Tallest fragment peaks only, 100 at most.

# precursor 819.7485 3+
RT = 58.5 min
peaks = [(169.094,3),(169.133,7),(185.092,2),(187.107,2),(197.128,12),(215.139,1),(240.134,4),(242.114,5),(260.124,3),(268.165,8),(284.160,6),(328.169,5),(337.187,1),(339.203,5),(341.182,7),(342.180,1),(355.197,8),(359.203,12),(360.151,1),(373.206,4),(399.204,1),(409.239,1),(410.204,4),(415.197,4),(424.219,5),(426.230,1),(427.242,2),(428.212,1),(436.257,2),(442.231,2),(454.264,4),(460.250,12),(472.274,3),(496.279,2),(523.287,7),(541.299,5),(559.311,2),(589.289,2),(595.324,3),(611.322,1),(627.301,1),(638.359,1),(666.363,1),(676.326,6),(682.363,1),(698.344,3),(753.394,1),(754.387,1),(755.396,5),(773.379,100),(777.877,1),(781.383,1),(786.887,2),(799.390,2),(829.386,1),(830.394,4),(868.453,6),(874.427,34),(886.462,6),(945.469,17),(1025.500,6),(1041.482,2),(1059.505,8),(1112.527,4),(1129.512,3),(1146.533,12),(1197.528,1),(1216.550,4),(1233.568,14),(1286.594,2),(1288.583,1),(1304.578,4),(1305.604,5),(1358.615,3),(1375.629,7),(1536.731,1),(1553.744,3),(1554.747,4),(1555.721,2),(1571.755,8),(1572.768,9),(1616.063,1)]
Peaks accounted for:
y3: 359.203
y4: 460.250
y5: 589.289
y6: 676.326
y7: 773.379
y8: 874.427
y9: 945.469
y10: 1059.505
y11: 1146.533
y12: 1233.568
y14: 1375.629
y16: 1571.755
b2: 187.107
b5: 472.274
b6: 559.311
b9: 886.462
y3-17: 342.180
y10-18: 1041.482
y11-17: 1129.512
y12-17: 1216.550
y13-18: 1286.594
y14-17: 1358.615
y16-18: 1553.744
y16-17: 1554.747
y16-17^2+: 777.877
b3-18: 240.134
b4-18: 341.182
b5-18: 454.264
b6-18: 541.299
b7-18: 638.359
b9-18: 868.453
internal-PV-28: 169.133
internal-SP: 185.092
internal-PV: 197.128
internal-TL: 215.139
internal-SAT-18: 242.114
internal-SAT: 260.124
internal-PVA: 268.165
internal-SPV: 284.160
internal-PVM: 328.169
internal-PVAA: 339.203
internal-ASSN: 360.151
internal-SATL: 373.206
internal-MPVA: 399.204
internal-PVMPVA: 595.324
y16 M+1: 1572.768
Putative peptide: VSATLSPVMPVAASSNATPSETPSR (confidence 0.99)
Calculated monoisotopic mass: 2456.2217 Da
Mass error: +0.8 ppm
Explained intensity: 80%
Backbone bonds with an ion: 15 of 24
Source protein: BTB domain-containing protein (SMACR_07310, A0A8S8ZHR1)
Taxon: Sordaria macrospora
Order not shown by the fragments: V1-S2, A3-L5, P7-M9, P10-V11, P23-R25

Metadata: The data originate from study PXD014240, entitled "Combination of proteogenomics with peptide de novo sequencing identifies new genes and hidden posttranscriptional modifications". The sample under study is from Sordaria macrospora. Conditions of this sample: strain: R19027 (wild type); genotype: wild type; genome: PRJNA391581; material: mycelium; time: 7 days; medium: BMM liquid medium; method: trypsin digestion, pH 8. The peptides result from digestion with trypsin.